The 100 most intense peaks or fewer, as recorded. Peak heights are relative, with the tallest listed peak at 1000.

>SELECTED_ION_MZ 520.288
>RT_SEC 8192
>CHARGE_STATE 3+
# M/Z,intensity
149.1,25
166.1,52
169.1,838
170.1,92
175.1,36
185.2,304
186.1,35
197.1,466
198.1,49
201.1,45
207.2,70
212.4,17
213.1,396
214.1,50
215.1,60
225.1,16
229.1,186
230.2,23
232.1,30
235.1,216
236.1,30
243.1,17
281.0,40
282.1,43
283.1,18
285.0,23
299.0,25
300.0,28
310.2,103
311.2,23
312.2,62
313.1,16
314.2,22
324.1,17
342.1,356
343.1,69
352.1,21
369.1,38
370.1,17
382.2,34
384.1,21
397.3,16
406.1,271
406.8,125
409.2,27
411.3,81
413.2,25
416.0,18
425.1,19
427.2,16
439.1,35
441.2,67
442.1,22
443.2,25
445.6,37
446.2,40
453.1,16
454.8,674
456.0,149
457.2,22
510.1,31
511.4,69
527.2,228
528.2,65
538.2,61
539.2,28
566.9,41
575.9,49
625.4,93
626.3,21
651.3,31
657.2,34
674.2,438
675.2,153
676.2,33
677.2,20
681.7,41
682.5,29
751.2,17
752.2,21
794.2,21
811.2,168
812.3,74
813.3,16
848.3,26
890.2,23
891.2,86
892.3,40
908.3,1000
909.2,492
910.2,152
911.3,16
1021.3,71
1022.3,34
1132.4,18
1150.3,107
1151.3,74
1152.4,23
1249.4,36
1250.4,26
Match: PVIVEIPHFASHGR (99%)
PTMs: none | Monoisotopic mass: 1557.8416 Da | Intensity explained: 65% | Backbone bonds with an ion: 11 of 13 | Source protein: Ankyrin-1 (ANK1, P16157) | Position in protein: 988-1001 | Specificity: one end was not made by the enzyme | Residues the ladder does not order: P1-V2, A10-S11
Annotated peaks: a2 (169.1); y1 (175.1); y3++ (185.2); b2 (197.1); y2 (232.1); a3 (282.1); b3 (310.2); y3-NH3 (352.1); y3 (369.1); y7++ (406.1); b4 (409.2); y11-H2O+++ (411.3); y4-NH3 (439.1); y8++ (454.8); y5 (527.2); y5 isotope (528.2); b5 (538.2); b5 isotope (539.2); y11++ (625.4); b6 (651.3); y6 (674.2); y6 isotope (675.2); y12++ (681.7); y7 (811.2); y7 isotope (812.3); y8-NH3 (891.2); y8-NH3 isotope (892.3); y8 (908.3); y8 isotope (909.2); y9 (1021.3); y9 isotope (1022.3); y10 (1150.3); y10 isotope (1151.3); y11 (1249.4); y11 isotope (1250.4)

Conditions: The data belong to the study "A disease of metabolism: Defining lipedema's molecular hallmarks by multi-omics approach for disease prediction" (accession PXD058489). The sample comes from Homo sapiens. Experimental condition: run type: fraction series; material: subcutaneous adipose tissue; fraction: gel slice 1. Cleavage enzyme: trypsin. The instrument was Orbitrap Fusion Lumos. Fragments were measured at unit resolution, so match them within 0.5 m/z.